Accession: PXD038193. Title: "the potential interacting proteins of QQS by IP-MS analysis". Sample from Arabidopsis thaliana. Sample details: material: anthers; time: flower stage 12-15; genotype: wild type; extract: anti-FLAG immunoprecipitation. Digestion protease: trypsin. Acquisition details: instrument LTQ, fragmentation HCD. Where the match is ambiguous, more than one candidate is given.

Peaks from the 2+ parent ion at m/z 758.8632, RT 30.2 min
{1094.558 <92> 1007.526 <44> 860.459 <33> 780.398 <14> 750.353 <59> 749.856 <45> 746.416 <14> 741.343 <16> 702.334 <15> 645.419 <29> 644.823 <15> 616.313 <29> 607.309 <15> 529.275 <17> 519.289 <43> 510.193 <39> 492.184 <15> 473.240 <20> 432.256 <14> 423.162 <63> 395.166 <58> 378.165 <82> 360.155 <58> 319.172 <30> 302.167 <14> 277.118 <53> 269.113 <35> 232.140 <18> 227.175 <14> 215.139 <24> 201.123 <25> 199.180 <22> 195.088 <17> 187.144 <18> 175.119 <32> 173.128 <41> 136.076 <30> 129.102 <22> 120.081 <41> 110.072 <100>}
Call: [+42.0106]-ADGHSFNNISLSGR
Reliability: 0.99
Modified residues: acetylation on the N-terminus
Error: +3.4 ppm
Matched intensity: 66%
Bond coverage: 12 of 13
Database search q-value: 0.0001
Protein's organism: Arabidopsis thaliana
Peaks accounted for: 110.072 = immonium H, 1094.558 = y10, 423.162 = b4, 750.353 = precursor-NH3 2+, 395.166 = a4, 749.856 = precursor-H2O 2+, 1007.526 = y9, 519.289 = y5, 120.081 = immonium F, 173.128 = int IS-CO, 510.193 = b5, 860.459 = y8, 175.119 = y1, 319.172 = y3, 616.313 = y11 2+, 201.123 = int IS, 232.140 = y2, 195.088 = int GH, 644.823 = y12 2+, 702.334 = y13 2+, 607.309 = y11-H2O 2+, 492.184 = b5-H2O, 746.416 = y7, 432.256 = y4